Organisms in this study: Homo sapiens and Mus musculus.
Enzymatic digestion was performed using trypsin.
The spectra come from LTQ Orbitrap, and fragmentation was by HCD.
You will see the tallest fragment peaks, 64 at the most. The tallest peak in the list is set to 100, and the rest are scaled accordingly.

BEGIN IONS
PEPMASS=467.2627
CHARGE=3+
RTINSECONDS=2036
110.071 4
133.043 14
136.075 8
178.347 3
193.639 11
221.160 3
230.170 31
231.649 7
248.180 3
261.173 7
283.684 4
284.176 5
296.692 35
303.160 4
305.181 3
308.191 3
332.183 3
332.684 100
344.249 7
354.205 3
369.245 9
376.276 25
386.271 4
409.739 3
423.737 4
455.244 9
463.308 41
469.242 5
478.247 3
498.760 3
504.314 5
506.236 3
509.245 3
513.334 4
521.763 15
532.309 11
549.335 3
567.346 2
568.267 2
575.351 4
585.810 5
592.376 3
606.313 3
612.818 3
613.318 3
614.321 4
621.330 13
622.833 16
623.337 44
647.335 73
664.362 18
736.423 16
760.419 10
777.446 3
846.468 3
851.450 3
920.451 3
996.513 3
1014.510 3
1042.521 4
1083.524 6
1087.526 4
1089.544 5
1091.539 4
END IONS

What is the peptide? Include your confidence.
(tmt)-RYDIC(cam)SK(tmt) 0.99

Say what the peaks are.
y1 = 376.28, y2 = 463.31, y3 = 623.34, y4 = 736.42, y5 = 851.45, y6 = 1014.51, b1 = 386.27, b1²⁺ = 193.64, b2 = 549.34, b3 = 664.36, b3²⁺ = 332.68, b4 = 777.45, b5²⁺ = 469.24, y3-NH3 = 606.31, y6-H2O²⁺ = 498.76, b2-NH3 = 532.31, b3-NH3 = 647.34, b4-NH3 = 760.42, b5-NH3 = 920.45, immonium C(cam) = 133.04, immonium Y = 136.08, cleaved tag = 230.17

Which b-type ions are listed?
b1, b2, b3, b4 and b5.